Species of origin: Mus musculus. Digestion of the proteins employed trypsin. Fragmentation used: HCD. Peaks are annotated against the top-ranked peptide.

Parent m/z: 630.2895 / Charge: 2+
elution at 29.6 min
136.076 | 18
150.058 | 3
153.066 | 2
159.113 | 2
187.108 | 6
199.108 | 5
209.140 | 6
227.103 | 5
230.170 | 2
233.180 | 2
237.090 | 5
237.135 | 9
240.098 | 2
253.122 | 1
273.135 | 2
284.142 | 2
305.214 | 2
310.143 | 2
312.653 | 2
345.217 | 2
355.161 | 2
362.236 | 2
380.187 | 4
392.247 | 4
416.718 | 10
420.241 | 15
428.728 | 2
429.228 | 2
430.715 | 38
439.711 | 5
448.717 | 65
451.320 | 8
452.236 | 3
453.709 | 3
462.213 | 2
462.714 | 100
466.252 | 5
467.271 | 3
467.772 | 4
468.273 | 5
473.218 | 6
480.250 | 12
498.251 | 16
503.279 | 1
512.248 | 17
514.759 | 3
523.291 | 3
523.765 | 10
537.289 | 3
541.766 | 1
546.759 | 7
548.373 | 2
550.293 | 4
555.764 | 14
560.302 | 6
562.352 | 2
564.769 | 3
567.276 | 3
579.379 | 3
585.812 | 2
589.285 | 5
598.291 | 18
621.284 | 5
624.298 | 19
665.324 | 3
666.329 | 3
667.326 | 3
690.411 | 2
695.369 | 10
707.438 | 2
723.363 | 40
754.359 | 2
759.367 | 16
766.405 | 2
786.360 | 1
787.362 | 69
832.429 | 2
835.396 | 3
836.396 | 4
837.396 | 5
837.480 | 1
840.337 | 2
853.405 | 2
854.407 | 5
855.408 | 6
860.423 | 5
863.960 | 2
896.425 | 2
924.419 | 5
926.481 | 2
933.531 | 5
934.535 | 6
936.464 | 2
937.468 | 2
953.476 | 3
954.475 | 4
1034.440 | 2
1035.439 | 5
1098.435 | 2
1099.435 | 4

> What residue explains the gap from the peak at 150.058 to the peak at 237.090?
A residue mass of 87.032, that of serine (S), matches the observed gap of 87.032.

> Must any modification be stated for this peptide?
Affirmative: a TMTpro tag on the N-terminus and oxidation on M2.

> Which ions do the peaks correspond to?
136.08	imm(Y)
150.06	y1
237.09	y2
305.21	tag ion
392.25	a1
420.24	b1
453.71	b5-18^2
462.71	b5^2
473.22	y4
503.28	b2-64
512.25	b6^2
546.76	b7-18^2
555.76	b7^2
560.30	b3-64
567.28	b2
598.29	parent-64^2
621.28	parent-18^2
624.30	b3
723.36	b4-64
759.37	a4
787.36	b4
840.34	y7
860.42	b5-64
896.43	a5
924.42	b5

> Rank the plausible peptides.
[TMTpro]-DM[Oxidation]GYHVSM, probability 0.99